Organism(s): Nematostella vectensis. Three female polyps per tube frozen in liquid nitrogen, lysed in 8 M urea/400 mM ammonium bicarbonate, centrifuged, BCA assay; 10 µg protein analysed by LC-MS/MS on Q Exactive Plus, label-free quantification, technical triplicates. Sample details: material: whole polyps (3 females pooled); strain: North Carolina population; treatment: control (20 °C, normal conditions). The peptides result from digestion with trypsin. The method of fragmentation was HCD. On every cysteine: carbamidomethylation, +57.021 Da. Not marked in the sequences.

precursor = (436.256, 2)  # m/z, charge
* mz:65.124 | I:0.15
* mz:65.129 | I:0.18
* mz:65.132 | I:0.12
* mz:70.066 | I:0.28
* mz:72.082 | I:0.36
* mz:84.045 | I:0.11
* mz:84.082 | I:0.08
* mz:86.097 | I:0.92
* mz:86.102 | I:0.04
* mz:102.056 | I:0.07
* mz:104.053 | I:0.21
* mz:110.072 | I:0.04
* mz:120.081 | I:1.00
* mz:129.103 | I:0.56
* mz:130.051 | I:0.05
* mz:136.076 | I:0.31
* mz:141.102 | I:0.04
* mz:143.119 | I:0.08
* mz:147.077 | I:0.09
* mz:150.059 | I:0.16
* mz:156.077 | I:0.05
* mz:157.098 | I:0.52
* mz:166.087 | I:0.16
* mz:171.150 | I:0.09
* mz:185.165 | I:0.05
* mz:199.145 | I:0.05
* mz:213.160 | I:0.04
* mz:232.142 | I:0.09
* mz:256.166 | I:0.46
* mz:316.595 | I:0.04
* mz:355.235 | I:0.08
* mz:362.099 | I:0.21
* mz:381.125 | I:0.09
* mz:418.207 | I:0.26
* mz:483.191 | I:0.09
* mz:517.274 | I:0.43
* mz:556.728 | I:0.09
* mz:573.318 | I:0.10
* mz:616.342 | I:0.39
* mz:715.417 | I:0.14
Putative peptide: [Carbamyl]-IVVVGEGR
Confidence in the match: probable
Other candidates: -
PTMs: carbamylation on the N-terminus
Chemical formula: C37H66N12O12
Backbone bonds with an ion: 5 of 7
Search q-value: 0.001
Organism: Nematostella vectensis
Observed mass: 870.497 Da
Order not fixed by the main ion series: G5-E6, G7-R8
Matched peaks:
  232.142 y2
  418.207 y4
  517.274 y5
  616.342 y6
  715.417 y7
  157.098 b1
  256.166 b2
  355.235 b3
  129.103 a1
  171.150 internal VV-CO
  199.145 internal VV
  72.082 imm(V)
  84.045 imm(E-H2O)
  86.097 imm(L/I)
  102.056 imm(E)